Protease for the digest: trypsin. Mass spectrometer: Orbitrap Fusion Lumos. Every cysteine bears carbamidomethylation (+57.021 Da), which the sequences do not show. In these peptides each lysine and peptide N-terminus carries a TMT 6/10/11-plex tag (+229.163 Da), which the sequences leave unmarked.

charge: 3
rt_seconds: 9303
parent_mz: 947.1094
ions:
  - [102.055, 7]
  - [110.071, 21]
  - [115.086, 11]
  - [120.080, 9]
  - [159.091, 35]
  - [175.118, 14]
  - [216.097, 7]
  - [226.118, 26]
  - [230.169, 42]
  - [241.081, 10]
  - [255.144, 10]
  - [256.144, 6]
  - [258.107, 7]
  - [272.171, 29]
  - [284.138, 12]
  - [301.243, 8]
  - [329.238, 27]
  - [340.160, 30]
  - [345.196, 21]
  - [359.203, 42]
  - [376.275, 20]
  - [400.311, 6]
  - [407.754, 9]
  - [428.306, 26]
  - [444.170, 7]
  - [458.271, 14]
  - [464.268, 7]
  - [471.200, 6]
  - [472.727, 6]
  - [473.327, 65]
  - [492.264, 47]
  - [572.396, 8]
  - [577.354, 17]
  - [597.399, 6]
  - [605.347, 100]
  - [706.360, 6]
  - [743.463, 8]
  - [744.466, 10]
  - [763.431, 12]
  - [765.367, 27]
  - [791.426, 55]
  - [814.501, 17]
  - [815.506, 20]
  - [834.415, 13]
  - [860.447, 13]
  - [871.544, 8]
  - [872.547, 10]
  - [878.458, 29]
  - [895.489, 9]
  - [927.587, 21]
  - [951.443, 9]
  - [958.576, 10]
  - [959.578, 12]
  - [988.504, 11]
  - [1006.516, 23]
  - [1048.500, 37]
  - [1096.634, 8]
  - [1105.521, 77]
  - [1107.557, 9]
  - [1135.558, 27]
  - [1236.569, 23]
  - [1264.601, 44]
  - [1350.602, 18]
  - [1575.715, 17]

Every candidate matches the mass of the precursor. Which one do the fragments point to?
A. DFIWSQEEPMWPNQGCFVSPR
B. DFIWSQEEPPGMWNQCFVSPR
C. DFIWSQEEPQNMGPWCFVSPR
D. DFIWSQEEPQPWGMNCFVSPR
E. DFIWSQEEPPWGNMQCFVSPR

The answer is C. A count of matched b and y ions gives 14 for A, 14 for B, 19 for C, 15 for D and 14 for E.

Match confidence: firm
Annotation: immonium E = 102.055; immonium F = 120.080; immonium W = 159.091; y_1 = 175.118; int(SQ) = 216.097; int(PQ) = 226.118; whole tag = 230.169; y_2-NH3 = 255.144; int(PW-CO) = 256.144; int(QE) = 258.107; y_2 = 272.171; int(PW) = 284.138; int(PQN) = 340.160; b_1 = 345.196; y_3 = 359.203; int(PWC) = 444.170; y_4 = 458.271; a_2 = 464.268; int(PQNM) = 471.200; b_2 = 492.264; a_3 = 577.354; b_3 = 605.347; a_4 = 763.431; y_6 = 765.367; b_4 = 791.426; b_5-H2O = 860.447; b_5 = 878.458; y_7 = 951.443; b_6-H2O = 988.504; b_6 = 1006.516; y_8 = 1048.500; y_9 = 1105.521; a_7 = 1107.557; b_7 = 1135.558; y_10 = 1236.569; b_8 = 1264.601; y_11 = 1350.602; y_13 = 1575.715